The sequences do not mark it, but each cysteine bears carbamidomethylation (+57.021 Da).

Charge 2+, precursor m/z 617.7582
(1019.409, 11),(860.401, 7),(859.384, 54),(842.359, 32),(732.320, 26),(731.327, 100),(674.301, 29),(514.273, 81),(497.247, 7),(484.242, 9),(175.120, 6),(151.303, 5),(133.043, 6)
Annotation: 175.12 y1 +R; 514.27 y4 +PNQ; 674.30 y5 +C; 731.33 y6 +G; 859.38 y7 +Q; 1019.41 y8 +C; 497.25 y4-NH3; 842.36 y7-NH3; 133.04 immonium C(cam)
Potential peptides: {"GASCQGCPNQR": "99%"}
Modified residues: only the fixed ones
Formula: C45H75N19O18S2
Calculated mass: 1233.4979 Da
Precursor error: +3.2 ppm
Intensity explained: 87%
Bond coverage: 6 of 10
Protein match: Cytosolic Fe-S cluster assembly factor NUBP1 (NUBP1, P53384)

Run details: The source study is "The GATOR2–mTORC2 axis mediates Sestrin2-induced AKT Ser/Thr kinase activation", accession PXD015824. Sample species: Homo sapiens. Sample details: strain: HepG2; material: cell lysate; extract: anti-Flag pull-down; time: 24 h after adenovirus. Digestion of the proteins employed trypsin. Note that the data were acquired on Orbitrap Fusion with HCD fragmentation.